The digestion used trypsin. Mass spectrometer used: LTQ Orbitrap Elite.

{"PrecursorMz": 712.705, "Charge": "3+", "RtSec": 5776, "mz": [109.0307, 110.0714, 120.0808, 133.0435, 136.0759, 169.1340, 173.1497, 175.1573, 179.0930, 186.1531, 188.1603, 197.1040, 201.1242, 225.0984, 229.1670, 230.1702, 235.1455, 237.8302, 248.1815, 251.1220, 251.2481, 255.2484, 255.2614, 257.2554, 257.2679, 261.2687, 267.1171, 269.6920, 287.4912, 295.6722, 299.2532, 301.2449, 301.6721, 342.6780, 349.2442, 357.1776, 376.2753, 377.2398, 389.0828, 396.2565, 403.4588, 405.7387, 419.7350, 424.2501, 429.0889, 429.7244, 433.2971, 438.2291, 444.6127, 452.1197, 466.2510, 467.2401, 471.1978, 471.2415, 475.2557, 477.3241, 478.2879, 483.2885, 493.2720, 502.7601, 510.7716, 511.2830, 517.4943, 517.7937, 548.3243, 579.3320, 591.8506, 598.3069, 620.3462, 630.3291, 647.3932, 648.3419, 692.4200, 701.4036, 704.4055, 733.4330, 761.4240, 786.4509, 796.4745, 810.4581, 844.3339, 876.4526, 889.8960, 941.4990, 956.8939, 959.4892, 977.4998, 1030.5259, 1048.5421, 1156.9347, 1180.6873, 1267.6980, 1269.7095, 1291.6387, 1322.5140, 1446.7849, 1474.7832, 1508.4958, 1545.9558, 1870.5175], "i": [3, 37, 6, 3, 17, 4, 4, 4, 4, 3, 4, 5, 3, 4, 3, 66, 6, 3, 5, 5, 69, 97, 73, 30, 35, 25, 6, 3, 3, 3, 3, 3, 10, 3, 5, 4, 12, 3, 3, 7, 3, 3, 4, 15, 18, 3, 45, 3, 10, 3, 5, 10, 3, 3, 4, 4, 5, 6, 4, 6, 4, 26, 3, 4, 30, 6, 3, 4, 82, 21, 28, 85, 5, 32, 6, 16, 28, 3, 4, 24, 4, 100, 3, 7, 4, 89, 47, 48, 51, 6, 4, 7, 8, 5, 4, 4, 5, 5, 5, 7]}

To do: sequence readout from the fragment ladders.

The precursor ion (m/z 712.705, charge 3+) has a neutral mass of 2135.093 Da.

y series, reading in from the C-terminus, initial value water plus a proton (19.018):
y1 376.2753: +357.2575 = K(+229.16)
y2 433.2971: +57.0218 = G
y3 548.3243: +115.0272 = D
y4 647.3932: +99.0689 = V
y5 810.4581: +163.0649 = Y
y6 941.4990: +131.0409 = M
MH+ - last y ion: 1194.60 = an unassigned stretch

b series, reading in from the N-terminus, initial value a proton (1.007):
b2 424.2501: +423.2428 = a gap that fits G + H, after taking off the terminal +229.16 (order open)
b3 511.2830: +87.0329 = S
b4 648.3419: +137.0589 = H
b5 761.4240: +113.0821 = L/I
b6 876.4526: +115.0286 = D
b7 977.4998: +101.0472 = T
b8 1048.5421: +71.0423 = A

Joining the ladders at b 1048.5421 and y 941.4990: 147.07 = F

Sequence with mass gaps: [423.2428]SHLDTAFMYVDGK(tmt). Any L could be I.

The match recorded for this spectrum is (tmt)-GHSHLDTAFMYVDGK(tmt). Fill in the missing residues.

423.2428 Da is (tmt)-GH, whose residues add up to 423.243.
Total: 2135.088 Da calculated, 2135.093 Da from the precursor.

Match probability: 0.99
Peak labels:
b(6) 876.45
b(7)-H2O 959.49
b(4) 648.34
a(4) 620.35
cleaved tag 230.17
b(8) 1048.54
b(8)-H2O 1030.53
b(7) 977.50
y(2) 433.30
H immonium 110.07
y(3) 548.32
b(5) 761.42
y(4) 647.39
b(3) 511.28
y(5) 810.46
b(4)-H2O 630.33
Y immonium 136.08
a(5) 733.43
b(2) 424.25
y(1) 376.28
y(6) 941.50
a(2) 396.26
a(3) 483.29
F immonium 120.08
HS-CO internal 197.10
b(3)-H2O 493.27
b(9)^2 598.31
HS internal 225.10
b(6)-H2O^2 429.72